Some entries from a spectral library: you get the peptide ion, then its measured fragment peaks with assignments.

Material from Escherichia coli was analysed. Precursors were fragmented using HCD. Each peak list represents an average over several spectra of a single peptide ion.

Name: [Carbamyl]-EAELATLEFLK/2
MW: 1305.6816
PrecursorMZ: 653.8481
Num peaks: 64
102.055 39 imm E
120.081 26 imm F
129.102 15 y1-18
130.086 9 y1-17
136.076 5
145.061 34 a1
147.113 22 y1
155.081 6 internal-AT-18
173.056 100 b1
173.092 12 internal-AT
183.077 9 internal-AE-18
201.087 43 internal-AE
215.139 10 internal-TL
223.562 3
233.164 8 internal-FL-28
243.133 10 internal-EL
244.093 72 b2
245.130 3
246.071 6
260.196 14 y2
261.160 5 internal-FL
268.165 11 internal-LAT-18
286.175 3 internal-LAT
301.186 11
312.119 11
313.152 3
314.169 8 internal-AEL
330.131 10
341.147 6
344.182 7 internal-TLE
345.141 8 a3
356.108 3
359.156 6
373.135 69 b3
390.202 8 internal-LEF
392.194 5
397.206 3
407.265 30 y3
415.220 6 internal-ELAT
445.242 3
452.176 11
486.219 20 b4
491.252 6 internal-TLEF
503.284 3 internal-LEFL
518.297 6 y4-18
536.309 20 y4
557.255 7 b5
562.289 7
649.389 19 y5
657.365 9
675.370 7
687.397 6
693.359 6
750.438 43 y6
803.468 10 y7-18
816.447 6
817.446 8
821.476 65 y7
916.554 5 y8-18
930.532 11
934.560 36 y8
1045.588 3 y9-18
1063.606 13 y9
1134.641 17 y10
Confidence: almost certain

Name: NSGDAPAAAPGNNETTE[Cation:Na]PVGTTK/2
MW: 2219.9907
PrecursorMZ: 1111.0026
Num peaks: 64
129.102 14 y1-18
130.086 12 y1-17
141.102 9
147.113 28 y1
169.133 18 internal-PV-28
174.087 16 a2
184.071 8 b2-18
197.128 13 internal-PV
202.082 39 b2
230.148 11 y2-18
242.077 8 b3-17
248.161 33 y2
257.160 10
260.088 19 internal-SGD
283.176 10
337.186 8
349.209 20 y3
356.120 13 b4-18
357.104 25 b4-17
374.129 49 b4
382.205 8
388.218 15 y4-18
400.149 25
406.231 49 y4
417.174 11 a5
427.157 14 b5-18
428.141 10 b5-17
438.237 9
445.165 24 b5
471.183 8
584.346 8 y6-18
602.352 56 y6
613.255 10 b7
624.328 19
655.265 11
678.286 10
749.319 23
777.323 9
955.481 12 y9
1062.441 8
1218.542 12
1246.526 11
1338.580 20
1369.641 9 y13
1409.634 9
1414.669 12
1448.688 9 y14-18
1449.678 13 y14-18+i
1458.672 8
1466.673 100 y14
1519.734 9
1537.701 28 y15
1574.641 9
1591.676 23 a17
1592.659 14 a17+i
1602.638 8 b17-17
1608.762 15 y16
1619.649 33 b17
1620.695 10
1679.785 12 y17
1759.850 9
1776.836 40 y18
1787.758 19
1788.810 13
Confidence: almost certain